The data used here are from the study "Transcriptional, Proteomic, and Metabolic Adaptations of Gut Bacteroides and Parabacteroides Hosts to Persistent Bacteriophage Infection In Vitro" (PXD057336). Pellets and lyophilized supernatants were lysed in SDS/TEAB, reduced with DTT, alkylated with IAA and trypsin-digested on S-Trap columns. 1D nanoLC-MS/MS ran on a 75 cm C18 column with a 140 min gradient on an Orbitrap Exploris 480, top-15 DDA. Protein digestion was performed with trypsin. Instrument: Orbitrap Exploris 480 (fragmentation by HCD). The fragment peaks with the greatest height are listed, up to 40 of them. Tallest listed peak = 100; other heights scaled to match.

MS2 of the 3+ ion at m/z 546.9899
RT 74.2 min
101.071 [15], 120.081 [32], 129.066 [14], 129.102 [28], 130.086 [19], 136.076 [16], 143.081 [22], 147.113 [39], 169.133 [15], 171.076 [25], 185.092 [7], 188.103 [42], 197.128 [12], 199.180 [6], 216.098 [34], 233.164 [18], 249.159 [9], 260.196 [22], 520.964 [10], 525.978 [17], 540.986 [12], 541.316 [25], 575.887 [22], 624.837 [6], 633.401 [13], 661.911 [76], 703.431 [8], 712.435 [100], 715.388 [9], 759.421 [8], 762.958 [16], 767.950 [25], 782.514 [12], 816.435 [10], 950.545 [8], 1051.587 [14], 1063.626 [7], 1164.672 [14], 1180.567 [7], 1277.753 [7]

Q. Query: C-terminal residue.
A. Lysine, written K.

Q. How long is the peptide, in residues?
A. It has 15 residues.

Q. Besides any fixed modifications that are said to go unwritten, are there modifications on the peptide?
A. No, none.

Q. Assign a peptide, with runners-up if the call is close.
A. NTTGDVLRPALQIIK
Estimated confidence: 99%

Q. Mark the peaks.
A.
imm Q 101.071
y(1)-18 129.102
y(1)-17 130.086
y(1) 147.113
a(2) 188.103
b(2) 216.098
y(2) 260.196
p-18^3 540.986
p-17^3 541.316
y(10)^2 575.887
b(12)-18^2 624.837
y(11)^2 633.401
y(12)^2 661.911
y(13)-18^2 703.431
y(13)^2 712.435
y(14)^2 762.958
y(7) 782.514

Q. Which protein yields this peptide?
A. Phosphate acetyltransferase (HMPREF2531_04486, A0A139KUF8, Bacteroides intestinalis), residues 129 to 143 (shared; other genes: 1).